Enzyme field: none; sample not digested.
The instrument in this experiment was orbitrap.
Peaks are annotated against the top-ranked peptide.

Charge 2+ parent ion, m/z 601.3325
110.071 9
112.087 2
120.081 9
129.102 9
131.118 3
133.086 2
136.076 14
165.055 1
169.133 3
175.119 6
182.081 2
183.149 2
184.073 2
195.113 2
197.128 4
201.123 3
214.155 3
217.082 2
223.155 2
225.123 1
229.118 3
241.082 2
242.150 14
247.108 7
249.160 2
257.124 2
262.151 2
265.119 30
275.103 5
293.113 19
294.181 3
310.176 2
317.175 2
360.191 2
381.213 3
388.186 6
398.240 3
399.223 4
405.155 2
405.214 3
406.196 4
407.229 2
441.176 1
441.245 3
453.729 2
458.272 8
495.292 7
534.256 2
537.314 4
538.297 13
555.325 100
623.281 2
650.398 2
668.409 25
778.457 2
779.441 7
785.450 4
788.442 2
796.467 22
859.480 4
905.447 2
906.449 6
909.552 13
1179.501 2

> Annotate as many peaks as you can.
  175.12 y1 +R
  262.15 y2 +S
  458.27 y4 +PV
  555.33 y5 +P
  668.41 y6 +I
  796.47 y7 +Q
  909.55 y8 +L
  293.11 b2 +EY
  406.20 b3 +L
  534.26 b4 +Q
  441.25 y4-NH3
  537.31 y5-H2O
  538.30 y5-NH3
  650.40 y6-H2O
  778.46 y7-H2O
  779.44 y7-NH3
  275.10 b2-H2O
  388.19 b3-H2O
  265.12 a2
  169.13 int(PV-CO)
  195.11 int(PP)
  197.13 int(PV)
  214.16 int(LQ-CO)
  242.15 int(LQ)
  294.18 int(PPV)
  381.21 int(PPVS)
  405.21 int(YLQ)
  112.09 imm. R-NH3
  136.08 imm. Y

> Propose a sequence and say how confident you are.
* EYLQIPPVSR (99%)

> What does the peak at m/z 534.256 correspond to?
m/z 534.256 corresponds to b4, i.e. the first 4 residues (EYLQ), charge 1+.